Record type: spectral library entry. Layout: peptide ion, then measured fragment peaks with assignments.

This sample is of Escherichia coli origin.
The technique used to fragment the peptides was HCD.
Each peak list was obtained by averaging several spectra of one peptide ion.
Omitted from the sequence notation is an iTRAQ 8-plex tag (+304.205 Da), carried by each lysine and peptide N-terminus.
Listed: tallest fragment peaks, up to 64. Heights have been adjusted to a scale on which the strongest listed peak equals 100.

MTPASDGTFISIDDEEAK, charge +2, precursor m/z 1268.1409
101.089 3.0, 139.087 19.5
141.094 17.3, 141.104 8.6
143.101 23.2, 143.111 4.1
145.101 17.0, 145.111 18.3
147.110 21.8, 149.117 22.0
157.098 6.5, 159.105 4.8
161.111 5.1, 163.112 6.9
201.185 47.0, 203.185 21.6
205.192 29.6, 219.195 34.1
221.195 11.8, 223.202 19.9
259.093 2.1 "int(EE)", 304.229 3.7
305.211 27.2 "whole tag", 371.157 4.0 "int(PASD)"
408.256 16.9 "a1", 436.253 100.0 "b1"
451.318 49.8 "y1", 493.272 22.4
509.307 12.5 "a2", 511.219 4.2
519.289 32.0 "b2-H2O", 522.355 25.3 "y2"
537.302 68.3 "b2", 651.408 11.5 "y3"
658.289 2.7, 676.295 2.2
705.387 11.3 "b4", 762.424 2.6 "y4-H2O"
780.447 19.9 "y4", 895.470 17.7 "y5"
906.421 2.3, 907.449 27.7 "b6"
1010.494 10.9 "y6", 1065.520 12.5 "b8"
1194.575 3.5 "b9-H2O", 1210.619 18.5 "y8"
1212.588 17.8 "b9", 1259.135 5.4 "parent-H2O 2+"
1323.686 5.5 "y9", 1324.650 5.1
1325.668 15.9 "b10", 1394.685 2.6 "b11-H2O"
1412.706 5.4 "b11", 1628.840 11.8 "y12"
1629.813 9.2, 1640.791 6.6 "b13"
1695.757 3.1, 1755.827 3.0 "b14"
1998.999 11.0 "y16", 1999.995 15.2 "y16 M+1"
2000.945 6.7, 2231.004 7.0
2232.072 8.3, 2233.026 6.6
Confidence in the match: very high, 99%